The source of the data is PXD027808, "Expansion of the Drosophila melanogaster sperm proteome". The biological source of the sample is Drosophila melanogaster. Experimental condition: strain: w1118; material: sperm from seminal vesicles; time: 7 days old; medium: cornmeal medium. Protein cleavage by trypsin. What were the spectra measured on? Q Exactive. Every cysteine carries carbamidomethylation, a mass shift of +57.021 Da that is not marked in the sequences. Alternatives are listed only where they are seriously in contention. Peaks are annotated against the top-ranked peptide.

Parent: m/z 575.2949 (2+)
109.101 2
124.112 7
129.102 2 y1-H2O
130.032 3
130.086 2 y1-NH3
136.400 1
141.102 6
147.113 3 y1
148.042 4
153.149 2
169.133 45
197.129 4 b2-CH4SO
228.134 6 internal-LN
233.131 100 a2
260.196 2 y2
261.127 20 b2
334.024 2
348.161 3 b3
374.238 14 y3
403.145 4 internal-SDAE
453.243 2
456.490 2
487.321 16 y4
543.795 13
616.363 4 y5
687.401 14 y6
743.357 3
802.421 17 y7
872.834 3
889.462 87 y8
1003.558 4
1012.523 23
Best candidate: M[Oxidation]ISDAELNIK - very high, 99%
PTMs: oxidation on M1 | Error: +0.5 ppm | Cleavages seen: 8 of 9 | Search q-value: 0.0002 | Taxon: Drosophila melanogaster